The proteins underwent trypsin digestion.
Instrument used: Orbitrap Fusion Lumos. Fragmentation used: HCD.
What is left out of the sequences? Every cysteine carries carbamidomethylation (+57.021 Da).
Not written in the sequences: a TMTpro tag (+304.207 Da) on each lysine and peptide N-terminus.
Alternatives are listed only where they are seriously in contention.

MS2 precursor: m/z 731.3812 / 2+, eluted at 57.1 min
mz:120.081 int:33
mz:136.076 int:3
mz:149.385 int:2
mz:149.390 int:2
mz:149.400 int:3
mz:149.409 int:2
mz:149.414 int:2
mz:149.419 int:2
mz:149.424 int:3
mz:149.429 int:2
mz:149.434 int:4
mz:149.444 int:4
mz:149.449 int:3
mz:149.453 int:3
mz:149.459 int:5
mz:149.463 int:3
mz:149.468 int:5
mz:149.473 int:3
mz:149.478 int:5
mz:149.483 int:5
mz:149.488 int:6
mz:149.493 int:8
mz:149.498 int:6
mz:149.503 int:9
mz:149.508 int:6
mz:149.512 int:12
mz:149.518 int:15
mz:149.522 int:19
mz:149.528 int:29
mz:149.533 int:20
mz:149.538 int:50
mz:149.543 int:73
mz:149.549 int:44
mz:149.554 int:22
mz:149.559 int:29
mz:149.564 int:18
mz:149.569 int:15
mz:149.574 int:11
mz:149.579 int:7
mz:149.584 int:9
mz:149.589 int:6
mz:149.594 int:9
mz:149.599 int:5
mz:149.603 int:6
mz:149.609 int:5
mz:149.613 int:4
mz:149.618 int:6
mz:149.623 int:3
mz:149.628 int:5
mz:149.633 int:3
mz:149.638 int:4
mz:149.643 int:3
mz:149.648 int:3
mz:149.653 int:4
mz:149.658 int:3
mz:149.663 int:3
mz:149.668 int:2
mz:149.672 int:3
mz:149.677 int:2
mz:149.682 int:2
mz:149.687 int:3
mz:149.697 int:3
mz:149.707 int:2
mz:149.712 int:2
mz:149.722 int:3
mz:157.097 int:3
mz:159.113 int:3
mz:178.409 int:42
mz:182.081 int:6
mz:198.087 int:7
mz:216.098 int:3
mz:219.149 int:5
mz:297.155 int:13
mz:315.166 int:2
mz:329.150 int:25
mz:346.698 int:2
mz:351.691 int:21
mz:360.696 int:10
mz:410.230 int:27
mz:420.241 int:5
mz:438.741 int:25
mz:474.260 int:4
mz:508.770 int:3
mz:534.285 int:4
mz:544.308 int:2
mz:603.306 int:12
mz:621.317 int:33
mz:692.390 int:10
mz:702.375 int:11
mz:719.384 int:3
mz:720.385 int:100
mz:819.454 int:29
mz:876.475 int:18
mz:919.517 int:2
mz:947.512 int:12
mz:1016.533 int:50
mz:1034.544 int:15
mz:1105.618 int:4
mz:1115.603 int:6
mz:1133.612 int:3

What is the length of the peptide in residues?
12 residues long.

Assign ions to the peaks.
182.081,y1 +Y
329.150,y2 +F
420.241,b1 +D
534.285,b3 +GG
621.317,b4 +S
720.385,b5 +V
819.454,b6 +V
876.475,b7 +G
947.512,b8 +A
1034.544,b9 +S
1133.612,b10 +V
603.306,b4-H2O
702.375,b5-H2O
1016.533,b9-H2O
1115.603,b10-H2O
692.390,a5
919.517,a8
1105.618,a10
198.087,internal-GAS-H2O
216.098,internal-GAS
315.166,internal-VGAS
120.081,immonium F
136.076,immonium Y

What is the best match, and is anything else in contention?
DGGSVVGASVFY, probability 99%

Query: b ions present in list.
b1, b3, b4, b5, b6, b7, b8, b9 and b10.

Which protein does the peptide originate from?
C-Jun-amino-terminal kinase-interacting protein 4 (SPAG9, O60271), residues 702 to 713.